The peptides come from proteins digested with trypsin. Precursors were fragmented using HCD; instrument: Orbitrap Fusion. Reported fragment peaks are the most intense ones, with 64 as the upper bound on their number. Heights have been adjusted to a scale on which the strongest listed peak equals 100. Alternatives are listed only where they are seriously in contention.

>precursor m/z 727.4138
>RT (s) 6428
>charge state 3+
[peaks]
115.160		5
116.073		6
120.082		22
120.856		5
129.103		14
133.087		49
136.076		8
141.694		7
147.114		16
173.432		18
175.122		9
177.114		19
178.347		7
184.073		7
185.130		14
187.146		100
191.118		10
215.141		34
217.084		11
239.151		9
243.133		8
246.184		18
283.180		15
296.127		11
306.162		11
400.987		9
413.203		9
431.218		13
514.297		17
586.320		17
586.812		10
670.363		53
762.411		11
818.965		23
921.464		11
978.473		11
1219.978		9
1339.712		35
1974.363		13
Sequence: TITDIIAIPAHINLDFADVK, 0.90
Mass error: +14.1 ppm | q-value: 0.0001 | Precursor neutral mass: 2179.220 Da | Order not fixed by the main ion series: T1-I2, T3-D4, I6-I8, P9-A10, H11-D18
Fragment ions:
120.082	imm(F)
129.103	y1-H2O
147.114	y1
185.130	internal-IA
187.146	a2
215.141	b2
217.084	internal-TD
246.184	y2
306.162	internal-PAH
413.203	b4-H2O
431.218	b4
586.320	y10++
670.363	y12++
818.965	y15++
1339.712	y12